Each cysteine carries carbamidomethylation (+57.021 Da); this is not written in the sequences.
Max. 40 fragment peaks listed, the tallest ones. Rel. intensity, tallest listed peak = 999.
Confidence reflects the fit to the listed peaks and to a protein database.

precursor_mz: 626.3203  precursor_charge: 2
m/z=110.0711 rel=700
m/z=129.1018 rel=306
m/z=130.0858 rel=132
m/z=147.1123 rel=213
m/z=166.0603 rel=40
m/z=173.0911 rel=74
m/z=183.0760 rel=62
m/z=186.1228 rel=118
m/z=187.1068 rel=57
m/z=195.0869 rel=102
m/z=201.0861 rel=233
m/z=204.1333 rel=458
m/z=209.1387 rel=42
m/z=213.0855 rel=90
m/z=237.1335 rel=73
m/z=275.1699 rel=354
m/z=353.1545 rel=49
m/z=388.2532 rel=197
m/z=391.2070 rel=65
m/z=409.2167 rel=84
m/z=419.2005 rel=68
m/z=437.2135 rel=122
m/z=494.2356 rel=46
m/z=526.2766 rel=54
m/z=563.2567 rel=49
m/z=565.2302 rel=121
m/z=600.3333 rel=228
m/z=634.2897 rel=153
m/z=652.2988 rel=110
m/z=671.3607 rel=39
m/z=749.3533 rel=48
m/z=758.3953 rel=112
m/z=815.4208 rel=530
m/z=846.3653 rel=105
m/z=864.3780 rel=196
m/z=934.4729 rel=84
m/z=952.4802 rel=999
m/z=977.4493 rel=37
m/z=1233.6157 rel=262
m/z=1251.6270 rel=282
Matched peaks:
147.1123 → y1 +K
204.1333 → y2 +G
275.1699 → y3 +A
388.2532 → y4 +I
600.3333 → y6 +PD
671.3607 → y7 +A
758.3953 → y8 +S
815.4208 → y9 +G
952.4802 → y10 +H
526.2766 → y11++ +V
201.0861 → b2 +EA
437.2135 → b4 +VH
494.2356 → b5 +G
652.2988 → b7 +SA
749.3533 → b8 +P
864.3780 → b9 +D
129.1018 → y1-H2O
130.0858 → y1-NH3
186.1228 → y2-H2O
187.1068 → y2-NH3
934.4729 → y10-H2O
183.0760 → b2-H2O
419.2005 → b4-H2O
563.2567 → b6-H2O
634.2897 → b7-H2O
846.3653 → b9-H2O
173.0911 → a2
409.2167 → a4
1251.6270 → precursor
195.0869 → int. HG
209.1387 → int. VH-CO
213.0855 → int. PD
237.1335 → int. VH
353.1545 → int. HGSA
110.0711 → imm H
Candidate peptides: {"EAVHGSAPDIAGK": "99%"}
Mods: none; Error: +0.4 ppm; Matched intensity: 93%; Backbone bonds with an ion: 11 of 12; Cleavage: one end was not made by the enzyme; Order taken from the database: E1-A2

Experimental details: The specimen is from Saccharomycopsis capsularis. The sample: strain: NRRL Y-17639; genotype: tRNA-Leu(CAG) deletion; material: cells; treatment: sporulation condition; medium: YM agar; time: 24 days at 25 °C. Cleavage enzyme: trypsin. The instrument in this experiment was Q Exactive. Fragment m/z values are singly charged equivalents where a charge could be assigned, and as recorded otherwise.